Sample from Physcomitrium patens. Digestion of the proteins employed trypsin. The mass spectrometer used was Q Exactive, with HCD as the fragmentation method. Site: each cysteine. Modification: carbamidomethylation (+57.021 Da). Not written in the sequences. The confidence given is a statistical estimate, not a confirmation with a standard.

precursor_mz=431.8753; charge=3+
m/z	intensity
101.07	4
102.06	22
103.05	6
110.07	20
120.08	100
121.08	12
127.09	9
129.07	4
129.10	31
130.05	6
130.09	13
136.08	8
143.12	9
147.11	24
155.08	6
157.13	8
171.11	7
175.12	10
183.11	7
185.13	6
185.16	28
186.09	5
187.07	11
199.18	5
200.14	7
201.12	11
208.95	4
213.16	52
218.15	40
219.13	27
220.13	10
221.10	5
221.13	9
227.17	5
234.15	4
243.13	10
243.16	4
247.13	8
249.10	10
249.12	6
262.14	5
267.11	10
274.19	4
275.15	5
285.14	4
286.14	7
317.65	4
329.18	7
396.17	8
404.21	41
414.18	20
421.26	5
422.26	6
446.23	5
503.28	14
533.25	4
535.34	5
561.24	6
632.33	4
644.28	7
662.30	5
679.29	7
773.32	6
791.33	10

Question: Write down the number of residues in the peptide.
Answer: 11 amino acid residues.

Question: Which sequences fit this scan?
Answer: FEHFTEVGEAK - secure, 99%

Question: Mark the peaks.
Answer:
ion	m/z
y(1)	147.11
y(2)	218.15
y(4)	404.21
y(5)	503.28
y(6)	632.33
b(3)	414.18
b(4)	561.24
b(5)	662.30
b(6)	791.33
b(6)++	396.17
y(1)-H2O	129.10
y(1)-NH3	130.09
y(2)-H2O	200.14
y(2)-NH3	201.12
y(3)-H2O	329.18
b(5)-H2O	644.28
b(6)-H2O	773.32
a(2)	249.12
a(4)	533.25
internal GE	187.07
internal EH-H2O	249.10
internal EH	267.11
internal HF	285.14
internal EVG	286.14
Imm-E	102.06
Imm-H	110.07
Imm-F	120.08

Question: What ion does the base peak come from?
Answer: The ion Imm-F gives the peak at m/z 120.08; it corresponds to the immonium ion of phenylalanine.

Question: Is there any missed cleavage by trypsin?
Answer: Zero missed sites.